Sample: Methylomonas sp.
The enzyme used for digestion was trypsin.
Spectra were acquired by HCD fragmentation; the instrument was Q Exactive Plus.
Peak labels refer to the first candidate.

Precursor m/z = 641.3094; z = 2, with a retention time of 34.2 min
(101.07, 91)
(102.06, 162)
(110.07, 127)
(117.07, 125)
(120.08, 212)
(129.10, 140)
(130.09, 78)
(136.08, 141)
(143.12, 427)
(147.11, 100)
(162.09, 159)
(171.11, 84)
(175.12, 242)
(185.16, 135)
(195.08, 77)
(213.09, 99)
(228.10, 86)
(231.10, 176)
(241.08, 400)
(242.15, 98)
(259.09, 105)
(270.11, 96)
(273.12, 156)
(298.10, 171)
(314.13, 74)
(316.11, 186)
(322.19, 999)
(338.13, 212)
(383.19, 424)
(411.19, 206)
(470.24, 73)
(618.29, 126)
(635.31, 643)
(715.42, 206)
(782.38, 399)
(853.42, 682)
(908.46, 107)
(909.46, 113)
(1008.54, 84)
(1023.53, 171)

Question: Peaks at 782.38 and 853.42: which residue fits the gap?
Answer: The peaks are 71.04 apart, matching alanine (A) with residue mass 71.04.

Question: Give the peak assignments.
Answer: 175.12: y1, 322.19: y2, 635.31: y5, 782.38: y6, 853.42: y7, 1023.53: y9, 259.09: b2, 316.11: b3, 618.29: y5-NH3, 241.08: b2-H2O, 298.10: b3-H2O, 411.19: b4-H2O, 102.06: a1, 231.10: a2, 143.12: int GI-CO, 171.11: int GI, 242.15: int GIA, 314.13: int PTD, 120.08: F immonium

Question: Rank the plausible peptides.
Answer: EEGIAFPTDFR - 0.99

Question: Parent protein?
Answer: Lysine--tRNA ligase (lysS, A0A177MIU0, Methylomonas methanica), residues 24 to 34 (other genes whose proteins hold it: 1).